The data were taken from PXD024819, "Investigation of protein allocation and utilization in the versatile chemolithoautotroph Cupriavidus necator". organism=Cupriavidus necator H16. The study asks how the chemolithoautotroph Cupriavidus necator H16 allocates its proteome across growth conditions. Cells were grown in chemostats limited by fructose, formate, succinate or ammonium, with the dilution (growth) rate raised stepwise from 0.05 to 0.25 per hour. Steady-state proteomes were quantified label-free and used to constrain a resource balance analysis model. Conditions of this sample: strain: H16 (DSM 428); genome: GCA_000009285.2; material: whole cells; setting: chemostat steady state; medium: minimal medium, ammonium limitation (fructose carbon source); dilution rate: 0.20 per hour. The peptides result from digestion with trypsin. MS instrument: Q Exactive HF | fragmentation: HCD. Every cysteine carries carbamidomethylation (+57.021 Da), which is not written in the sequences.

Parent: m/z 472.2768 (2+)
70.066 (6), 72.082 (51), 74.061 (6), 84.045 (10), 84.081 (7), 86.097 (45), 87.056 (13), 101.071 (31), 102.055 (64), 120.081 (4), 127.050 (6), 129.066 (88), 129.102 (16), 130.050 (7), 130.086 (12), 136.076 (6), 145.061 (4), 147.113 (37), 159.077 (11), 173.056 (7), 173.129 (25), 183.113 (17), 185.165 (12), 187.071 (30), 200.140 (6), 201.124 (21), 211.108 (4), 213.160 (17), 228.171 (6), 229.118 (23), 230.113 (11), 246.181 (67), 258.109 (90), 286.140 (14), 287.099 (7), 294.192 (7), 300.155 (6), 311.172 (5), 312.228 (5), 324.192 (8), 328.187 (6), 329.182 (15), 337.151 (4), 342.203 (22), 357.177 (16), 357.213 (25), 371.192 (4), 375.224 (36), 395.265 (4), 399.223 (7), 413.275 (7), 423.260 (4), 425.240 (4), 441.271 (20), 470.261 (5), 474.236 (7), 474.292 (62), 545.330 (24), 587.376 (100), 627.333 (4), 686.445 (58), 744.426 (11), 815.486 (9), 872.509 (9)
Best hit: AGEVLVEVK
Certainty: very high, 99%
PTMs: none | Molecular formula: C42H74N10O14 | Calculated mass: 942.5386 Da | Mass error: +0.5 ppm | Intensity explained: 84% | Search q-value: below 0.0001 | Protein's organism: Cupriavidus necator
Annotated peaks: {"147.11": "y1", "246.18": "y2", "375.22": "y3", "474.29": "y4", "587.38": "y5", "294.19": "y5^2", "686.45": "y6", "815.49": "y7", "872.51": "y8", "129.07": "b2", "258.11": "b3", "357.18": "b4", "470.26": "b5", "129.10": "y1-H2O", "130.09": "y1-NH3", "228.17": "y2-H2O", "357.21": "y3-H2O", "101.07": "a2", "230.11": "a3", "329.18": "a4", "159.08": "int. GE-CO", "185.17": "int. VL-CO", "187.07": "int. GE", "201.12": "int. EV-CO", "211.11": "int. EV-H2O", "213.16": "int. VL", "229.12": "int. EV", "286.14": "int. GEV", "312.23": "int. VLV", "324.19": "int. EVL-H2O", "328.19": "int. VEV", "342.20": "int. EVL", "399.22": "int. GEVL", "441.27": "int. EVLV", "72.08": "imm. V", "84.05": "imm. E-H2O", "84.08": "imm. K-NH3", "86.10": "imm. L/I", "102.06": "imm. E"}